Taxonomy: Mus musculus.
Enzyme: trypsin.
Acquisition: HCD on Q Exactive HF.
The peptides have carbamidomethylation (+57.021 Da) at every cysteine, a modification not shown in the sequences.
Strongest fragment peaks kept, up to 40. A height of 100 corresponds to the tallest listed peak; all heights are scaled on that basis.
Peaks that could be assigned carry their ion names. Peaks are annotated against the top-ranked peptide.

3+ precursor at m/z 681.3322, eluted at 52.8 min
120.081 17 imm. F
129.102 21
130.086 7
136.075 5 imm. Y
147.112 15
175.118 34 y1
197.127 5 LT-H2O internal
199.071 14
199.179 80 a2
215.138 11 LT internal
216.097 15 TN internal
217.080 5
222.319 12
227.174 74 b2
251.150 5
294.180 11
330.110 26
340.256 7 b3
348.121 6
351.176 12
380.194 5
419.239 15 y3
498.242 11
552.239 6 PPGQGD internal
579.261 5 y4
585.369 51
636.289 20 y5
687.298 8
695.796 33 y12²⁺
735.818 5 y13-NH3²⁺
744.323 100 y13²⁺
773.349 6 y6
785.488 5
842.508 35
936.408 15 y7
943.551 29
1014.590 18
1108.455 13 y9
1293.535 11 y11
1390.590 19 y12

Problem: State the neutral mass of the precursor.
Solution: 2040.975 Da, the result of (m/z minus 1.00728) times 3.

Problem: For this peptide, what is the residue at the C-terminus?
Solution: Arginine, written R.

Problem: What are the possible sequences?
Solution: IILTNPPGQGDYHGCPFR
Confidence: very strong, 99%

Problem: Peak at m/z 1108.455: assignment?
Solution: Identity of m/z 1108.455: y9 - the last 9 residues (GDYHGCPFR), charge 1+.